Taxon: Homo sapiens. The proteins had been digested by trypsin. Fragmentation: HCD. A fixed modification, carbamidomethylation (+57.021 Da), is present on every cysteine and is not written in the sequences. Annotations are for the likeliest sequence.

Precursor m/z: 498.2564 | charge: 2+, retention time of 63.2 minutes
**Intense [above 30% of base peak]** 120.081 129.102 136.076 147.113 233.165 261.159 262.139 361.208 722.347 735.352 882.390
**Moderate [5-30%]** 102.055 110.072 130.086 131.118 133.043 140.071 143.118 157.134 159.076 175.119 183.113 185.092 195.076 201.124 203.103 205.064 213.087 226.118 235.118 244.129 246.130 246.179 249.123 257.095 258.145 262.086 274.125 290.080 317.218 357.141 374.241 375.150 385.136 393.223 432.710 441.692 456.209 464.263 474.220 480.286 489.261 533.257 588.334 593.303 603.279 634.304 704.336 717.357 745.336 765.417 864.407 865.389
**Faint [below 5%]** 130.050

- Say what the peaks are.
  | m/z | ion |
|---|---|
| 120.081 | imm F |
| 129.102 | y1-H2O |
| 130.086 | y1-NH3 |
| 147.113 | y1 |
| 159.076 | TG internal |
| 185.092 | TT-H2O internal |
| 203.103 | TT internal |
| 233.165 | a2 |
| 244.129 | y2-H2O |
| 249.123 | FT internal |
| 261.159 | b2 |
| 262.139 | y2 |
| 361.208 | y3 |
| 375.150 | TTGD internal |
| 432.710 | y8-H2O^2+ |
| 533.257 | y5 |
| 634.304 | y6 |
| 735.352 | y7 |
| 864.407 | y8-H2O |
| 865.389 | y8-NH3 |

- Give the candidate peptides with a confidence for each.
  1. IFTTGDVN(+0.98)K - 0.99

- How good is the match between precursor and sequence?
  We calculate m/z 498.2558, so the error is +1.1 ppm.

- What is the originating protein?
  Mitochondrial adenyl nucleotide antiporter SLC25A24 (SLC25A24, Q6NUK1), residues 63 to 71.

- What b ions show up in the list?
  b2.

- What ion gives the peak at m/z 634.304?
  The ion y6 accounts for m/z 634.304: the last 6 residues (TGDVNK), charge 1+.